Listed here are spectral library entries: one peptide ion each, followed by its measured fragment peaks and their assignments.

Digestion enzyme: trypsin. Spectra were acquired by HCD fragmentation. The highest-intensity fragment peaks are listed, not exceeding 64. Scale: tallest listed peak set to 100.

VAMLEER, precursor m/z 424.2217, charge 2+
[104.053, 26] [M immonium] / [112.087, 1] [R-NH3 immonium] / [115.087, 1]
[116.071, 2] / [127.087, 6] / [143.118, 58] [a2]
[158.093, 4] [y1-NH3] / [171.113, 36] [b2] / [175.090, 6] [AM-CO internal]
[175.119, 22] [y1] / [203.085, 4] [AM internal] / [217.137, 12] [ML-CO internal]
[243.134, 3] [LE internal] / [245.132, 4] [ML internal] / [257.132, 4]
[259.093, 1] [EE internal] / [269.125, 3] / [287.135, 5] [y2-NH3]
[302.154, 3] [b3] / [304.162, 29] [y2] / [315.167, 2]
[339.168, 2] [y5++] / [372.177, 1] [LEE internal] / [374.175, 2] [MLE internal]
[380.157, 1] / [398.167, 4] / [415.194, 2] [y3-H2O]
[416.178, 3] [y3-NH3] / [433.205, 24] [y3] / [511.253, 1]
[529.262, 3] [y4-NH3] / [546.289, 52] [y4] / [556.273, 1]
[659.319, 1] [y5-H2O] / [660.303, 3] [y5-NH3] / [677.329, 100] [y5]
[731.341, 2] [y6-NH3] / [748.366, 85] [y6]
Match probability: 0.99

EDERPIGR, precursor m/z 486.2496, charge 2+
[100.051, 1] / [102.055, 6] [a1] / [110.071, 1]
[112.087, 4] [R-NH3 immonium] / [113.071, 1] / [115.087, 3]
[116.071, 2] / [129.102, 3] / [130.086, 1]
[147.113, 1] / [157.134, 2] / [158.093, 4] [y1-NH3]
[172.108, 1] / [173.092, 1] / [175.119, 9] [y1]
[183.149, 3] [PI-CO internal] / [185.165, 2] / [199.072, 2]
[211.145, 1] [PI internal] / [215.114, 3] [y2-NH3] / [217.082, 2] [a2]
[221.642, 5] [y4++] / [226.119, 1] / [227.066, 3] [b2-H2O]
[227.276, 1] / [232.141, 6] [y2] / [245.077, 2] [b2]
[245.129, 1] / [251.114, 4] / [269.125, 5]
[286.151, 3] [ER internal] / [291.180, 3] [y5-NH3++] / [299.693, 16] [y5++]
[304.165, 1] / [345.225, 2] [y3] / [355.209, 9] [y6-H2O++]
[355.701, 2] [y6-NH3++] / [364.214, 100] [y6++] / [401.219, 7]
[413.214, 2] [y7-NH3++] / [421.728, 7] [y7++] / [424.266, 2] [y4-H2O]
[425.251, 2] [y4-NH3] / [442.277, 30] [y4] / [446.737, 1]
[477.244, 16] [precursor-H2O++] / [477.737, 5] [precursor-NH3++] / [496.288, 1] [ERPI internal]
[512.210, 3] [b4-H2O] / [530.221, 4] [b4] / [553.310, 2]
[571.320, 2] / [581.352, 3] [y5-NH3] / [667.390, 1]
[694.353, 1] / [710.395, 3] [y6-NH3] / [712.364, 2] [a6]
[722.346, 2] [b6-H2O] / [740.354, 1] [b6] / [758.422, 2]
[769.387, 1] [a7] / [797.378, 3] [b7] / [815.390, 3]
[825.421, 3] [y7-NH3]
Match probability: 0.99